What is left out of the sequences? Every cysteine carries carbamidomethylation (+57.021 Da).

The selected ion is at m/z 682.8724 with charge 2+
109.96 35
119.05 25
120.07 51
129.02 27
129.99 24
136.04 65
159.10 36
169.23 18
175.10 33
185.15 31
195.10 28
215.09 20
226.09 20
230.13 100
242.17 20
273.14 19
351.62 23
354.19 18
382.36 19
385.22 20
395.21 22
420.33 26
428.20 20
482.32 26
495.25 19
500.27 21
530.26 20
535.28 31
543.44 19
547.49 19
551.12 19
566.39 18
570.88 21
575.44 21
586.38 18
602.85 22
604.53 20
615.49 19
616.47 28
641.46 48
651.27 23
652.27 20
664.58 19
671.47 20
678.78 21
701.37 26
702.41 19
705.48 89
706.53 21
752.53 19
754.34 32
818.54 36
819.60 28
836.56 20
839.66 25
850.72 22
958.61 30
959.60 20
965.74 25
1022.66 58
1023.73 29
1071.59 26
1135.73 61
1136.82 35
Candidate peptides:
  TQIGFIGLGVM(+15.99)GR	99%
Mass error: +1.5 ppm
Bond coverage: 7 of 12
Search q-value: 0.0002
From protein: 3-hydroxyisobutyrate dehydrogenase (TGME49_263430, A0A125YHA8)
Taxon: Toxoplasma gondii
Residues whose order the peaks leave open: T1-Q2, G7-L8, G9-G12
Peak annotations: 175.10 -> y1+, 535.28 -> y5+, 705.48 -> y7+, 818.54 -> y8+, 965.74 -> y9+, 1022.66 -> y10+, 1135.73 -> y11+, 230.13 -> b2+, 547.49 -> b5+, 382.36 -> b4-H2O+, 530.26 -> b5-NH3+, 120.07 -> Imm-F, 706.53 -> y7+ iso1, 1023.73 -> y10+ iso1, 1136.82 -> y11+ iso1

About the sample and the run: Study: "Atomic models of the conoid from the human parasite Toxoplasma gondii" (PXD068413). The sample is from Toxoplasma gondii. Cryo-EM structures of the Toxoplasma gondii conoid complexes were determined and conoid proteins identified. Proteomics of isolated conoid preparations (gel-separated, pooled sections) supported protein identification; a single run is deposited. Proteolysis was carried out with trypsin. Instrument of acquisition: Orbitrap Eclipse. Fragment tolerance: 0.5 m/z.